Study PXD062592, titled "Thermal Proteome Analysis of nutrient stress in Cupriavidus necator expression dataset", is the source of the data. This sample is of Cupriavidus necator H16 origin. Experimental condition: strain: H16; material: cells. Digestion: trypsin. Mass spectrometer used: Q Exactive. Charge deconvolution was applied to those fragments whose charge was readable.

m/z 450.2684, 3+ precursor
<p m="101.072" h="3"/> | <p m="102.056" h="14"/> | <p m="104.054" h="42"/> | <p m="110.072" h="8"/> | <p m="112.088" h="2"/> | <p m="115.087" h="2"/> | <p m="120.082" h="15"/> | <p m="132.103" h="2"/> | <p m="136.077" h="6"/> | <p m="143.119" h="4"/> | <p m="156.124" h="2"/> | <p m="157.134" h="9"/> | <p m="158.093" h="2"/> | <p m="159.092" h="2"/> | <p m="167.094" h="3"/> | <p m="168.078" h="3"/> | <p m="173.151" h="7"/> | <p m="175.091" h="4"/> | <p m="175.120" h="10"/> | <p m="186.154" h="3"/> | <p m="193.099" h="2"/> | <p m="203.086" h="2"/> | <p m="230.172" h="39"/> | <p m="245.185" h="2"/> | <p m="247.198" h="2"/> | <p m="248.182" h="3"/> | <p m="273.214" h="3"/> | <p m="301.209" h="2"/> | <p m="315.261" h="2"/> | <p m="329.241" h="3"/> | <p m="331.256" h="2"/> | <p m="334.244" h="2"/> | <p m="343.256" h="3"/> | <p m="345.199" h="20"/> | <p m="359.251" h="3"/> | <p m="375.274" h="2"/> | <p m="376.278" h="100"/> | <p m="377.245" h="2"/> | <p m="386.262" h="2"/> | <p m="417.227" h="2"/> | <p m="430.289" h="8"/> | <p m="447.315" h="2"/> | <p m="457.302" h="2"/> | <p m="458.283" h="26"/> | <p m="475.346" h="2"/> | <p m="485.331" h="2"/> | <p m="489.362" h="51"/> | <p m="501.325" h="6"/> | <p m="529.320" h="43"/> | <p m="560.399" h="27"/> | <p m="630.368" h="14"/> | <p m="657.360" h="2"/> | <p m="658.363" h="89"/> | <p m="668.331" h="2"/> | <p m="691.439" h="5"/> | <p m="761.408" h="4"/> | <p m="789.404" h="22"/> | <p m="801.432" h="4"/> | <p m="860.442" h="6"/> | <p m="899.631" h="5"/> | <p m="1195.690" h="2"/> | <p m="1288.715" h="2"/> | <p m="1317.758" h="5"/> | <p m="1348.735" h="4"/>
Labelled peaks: [(376.28, "y1 +K[TMT6plex]"), (489.36, "y2 +I"), (245.19, "y2 2+"), (560.40, "y3 +A"), (691.44, "y4 +M"), (345.20, "b1 +[TMT6plex]-D"), (458.28, "b2 +L"), (529.32, "b3 +A"), (658.36, "b4 +E"), (789.40, "b5 +M"), (860.44, "b6 +A"), (359.25, "y1-NH3"), (430.29, "a2"), (501.33, "a3"), (630.37, "a4"), (761.41, "a5"), (175.09, "int MA-CO"), (203.09, "int MA"), (102.06, "Imm-E"), (104.05, "Imm-M"), (230.17, "intact tag")]
Best match: [TMT6plex]-DLAEMAIK[TMT6plex]
Estimated confidence: 0.99
Competing matches: none
Modified residues: a TMT 6/10/11-plex tag on the N-terminus and a TMT 6/10/11-plex tag on K8; Molecular formula: C54[13C]8H107N11[15N]2O17S; Precursor mass error: -0.3 ppm; Explained intensity: 78%; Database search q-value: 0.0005; Organism: Cupriavidus necator